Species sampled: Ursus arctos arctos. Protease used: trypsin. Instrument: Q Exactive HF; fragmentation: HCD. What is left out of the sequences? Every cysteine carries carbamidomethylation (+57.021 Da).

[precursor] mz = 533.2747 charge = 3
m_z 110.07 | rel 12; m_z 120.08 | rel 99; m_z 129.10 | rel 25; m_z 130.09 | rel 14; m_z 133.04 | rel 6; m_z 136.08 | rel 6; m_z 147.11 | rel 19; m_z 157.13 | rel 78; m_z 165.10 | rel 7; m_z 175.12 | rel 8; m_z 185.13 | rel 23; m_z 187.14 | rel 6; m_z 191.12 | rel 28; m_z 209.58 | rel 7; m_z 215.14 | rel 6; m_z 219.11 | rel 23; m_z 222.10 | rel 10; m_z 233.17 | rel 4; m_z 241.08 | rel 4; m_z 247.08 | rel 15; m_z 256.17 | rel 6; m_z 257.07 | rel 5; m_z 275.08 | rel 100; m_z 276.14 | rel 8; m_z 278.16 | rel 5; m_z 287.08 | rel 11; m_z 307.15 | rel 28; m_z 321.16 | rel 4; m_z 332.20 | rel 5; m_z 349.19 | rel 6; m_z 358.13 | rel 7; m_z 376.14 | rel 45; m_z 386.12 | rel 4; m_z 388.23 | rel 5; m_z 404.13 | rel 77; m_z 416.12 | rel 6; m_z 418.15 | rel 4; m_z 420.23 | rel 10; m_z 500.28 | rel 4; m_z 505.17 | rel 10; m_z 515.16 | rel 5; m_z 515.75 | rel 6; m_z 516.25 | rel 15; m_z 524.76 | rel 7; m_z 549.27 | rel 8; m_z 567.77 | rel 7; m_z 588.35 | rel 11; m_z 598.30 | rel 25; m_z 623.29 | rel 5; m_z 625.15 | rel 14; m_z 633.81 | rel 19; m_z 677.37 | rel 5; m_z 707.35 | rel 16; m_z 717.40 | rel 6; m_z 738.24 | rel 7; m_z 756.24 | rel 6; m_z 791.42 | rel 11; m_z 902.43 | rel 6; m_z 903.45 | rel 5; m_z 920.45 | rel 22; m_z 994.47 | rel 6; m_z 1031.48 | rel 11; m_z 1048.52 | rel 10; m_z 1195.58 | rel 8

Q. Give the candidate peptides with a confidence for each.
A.
- ALFAFQENKEICK (99%)

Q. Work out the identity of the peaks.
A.
imm. F	120.08
y_1-18	129.10
y_1-17	130.09
imm. C(cam)	133.04
y_1	147.11
a_2	157.13
b_2	185.13
internal-FA-28	191.12
internal-FA	219.11
internal-FQ	276.14
y_2	307.15
b_3	332.20
y_3	420.23
y_8-18^2	515.75
y_8-17^2	516.25
y_8^2	524.76
y_4	549.27
y_9^2	598.30
y_10^2	633.81
y_5	677.37
y_11^2	707.35
y_6	791.42
y_7-18	902.43
b_8-18	903.45
y_7	920.45
y_8-17	1031.48
y_8	1048.52
y_9	1195.58

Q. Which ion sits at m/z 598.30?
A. The ion y_9^2 gives the peak at m/z 598.30; it corresponds to the last 9 residues (FQENKEICK), charge 2+.

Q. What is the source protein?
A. Complement component 4 binding protein beta (C4BPB, A0A452S6F2, Ursus americanus), residues 208 to 220 (shared; other genes: 1).